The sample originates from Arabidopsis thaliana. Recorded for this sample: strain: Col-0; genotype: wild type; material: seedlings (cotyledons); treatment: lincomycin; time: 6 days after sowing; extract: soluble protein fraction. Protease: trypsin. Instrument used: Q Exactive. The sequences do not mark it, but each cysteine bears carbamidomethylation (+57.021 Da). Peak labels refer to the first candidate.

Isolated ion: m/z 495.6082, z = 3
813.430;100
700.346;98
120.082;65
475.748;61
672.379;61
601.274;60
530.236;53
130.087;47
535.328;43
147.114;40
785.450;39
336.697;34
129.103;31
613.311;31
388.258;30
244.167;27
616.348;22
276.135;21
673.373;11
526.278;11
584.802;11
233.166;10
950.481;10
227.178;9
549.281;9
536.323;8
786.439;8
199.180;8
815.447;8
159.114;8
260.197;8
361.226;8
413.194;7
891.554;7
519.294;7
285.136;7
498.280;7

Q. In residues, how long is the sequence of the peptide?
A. It has 13 residues.

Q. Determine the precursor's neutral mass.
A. Computed: 1483.803 Da. Method: (m/z − 1.00728) × 3.

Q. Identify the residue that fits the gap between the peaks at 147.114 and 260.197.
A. Spacing 113.083 -> leucine or isoleucine (L/I), residue mass 113.084.

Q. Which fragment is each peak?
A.
  147.114 y(1)+ +K
  260.197 y(2)+ +L
  159.114 y(3)++ +G
  388.258 y(4)+ +A
  535.328 y(5)+ +F
  672.379 y(6)+ +H
  336.697 y(6)++
  530.236 b(4)+
  601.274 b(5)+ +A
  700.346 b(6)+ +V
  813.430 b(7)+ +I
  950.481 b(8)+ +H
  475.748 b(8)++
  549.281 b(9)++ +F
  584.802 b(10)++ +A
  613.311 b(11)++ +G
  129.103 y(1)-H2O+
  130.087 y(1)-NH3+
  276.135 int FAG
  285.136 int HF
  413.194 int HFAG
  120.082 imm F

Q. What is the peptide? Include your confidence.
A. (pyro)-QRFDAVIHFAGLK, firm

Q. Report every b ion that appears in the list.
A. b4, b5, b6, b7, b8, b9, b10 and b11.